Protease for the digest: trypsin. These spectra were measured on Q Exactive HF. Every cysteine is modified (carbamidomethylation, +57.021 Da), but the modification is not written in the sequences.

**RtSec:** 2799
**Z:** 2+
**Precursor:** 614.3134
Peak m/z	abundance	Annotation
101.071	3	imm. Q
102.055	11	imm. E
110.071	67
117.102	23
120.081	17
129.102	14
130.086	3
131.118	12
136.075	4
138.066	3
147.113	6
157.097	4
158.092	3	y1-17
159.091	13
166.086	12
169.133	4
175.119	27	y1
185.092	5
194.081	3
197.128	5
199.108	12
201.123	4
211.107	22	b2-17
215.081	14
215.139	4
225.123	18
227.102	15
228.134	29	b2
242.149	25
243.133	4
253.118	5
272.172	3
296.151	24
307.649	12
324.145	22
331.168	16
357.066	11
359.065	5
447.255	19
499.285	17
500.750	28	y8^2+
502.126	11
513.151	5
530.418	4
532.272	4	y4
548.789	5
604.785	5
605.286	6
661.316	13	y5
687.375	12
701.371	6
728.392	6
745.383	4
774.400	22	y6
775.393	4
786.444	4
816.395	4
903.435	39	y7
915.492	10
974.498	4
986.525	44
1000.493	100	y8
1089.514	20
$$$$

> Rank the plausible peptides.
VQPEIEELDR (0.99)

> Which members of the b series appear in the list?
b2.